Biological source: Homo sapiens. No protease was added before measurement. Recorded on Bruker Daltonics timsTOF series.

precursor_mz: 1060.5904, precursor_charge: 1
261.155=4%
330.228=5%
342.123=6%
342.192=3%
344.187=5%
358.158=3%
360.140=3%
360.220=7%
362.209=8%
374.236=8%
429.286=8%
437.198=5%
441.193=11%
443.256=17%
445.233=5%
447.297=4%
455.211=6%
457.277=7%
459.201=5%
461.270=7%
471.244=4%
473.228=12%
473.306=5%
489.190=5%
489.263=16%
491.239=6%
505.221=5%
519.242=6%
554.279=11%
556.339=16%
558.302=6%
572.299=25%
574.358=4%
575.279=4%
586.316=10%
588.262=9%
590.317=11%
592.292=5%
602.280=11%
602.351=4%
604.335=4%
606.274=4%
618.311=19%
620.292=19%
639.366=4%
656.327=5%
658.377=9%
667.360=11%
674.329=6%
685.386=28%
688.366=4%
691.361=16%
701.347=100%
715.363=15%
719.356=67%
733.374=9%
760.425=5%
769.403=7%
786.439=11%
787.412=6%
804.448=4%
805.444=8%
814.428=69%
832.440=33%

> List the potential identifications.
FIVEETLPL, probability 99%

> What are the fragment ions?
261.155 = b_2 | 342.123 = internal-EET-H2O | 342.192 = internal-IVE | 358.158 = internal-VEE | 360.140 = internal-EET | 360.220 = b_3 | 459.201 = internal-VEET | 461.270 = a_4 | 471.244 = b_4-H2O | 489.263 = b_4 | 572.299 = y_5 | 590.317 = a_5 | 618.311 = b_5 | 691.361 = a_6 | 701.347 = y_6 | 719.356 = b_6 | 804.448 = a_7 | 814.428 = b_7-H2O | 832.440 = b_7

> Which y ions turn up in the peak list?
y5 and y6.

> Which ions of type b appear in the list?
b2, b3, b4, b5, b6 and b7.

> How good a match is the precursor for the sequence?
The expected m/z is 1060.5925, making the error -2.0 ppm.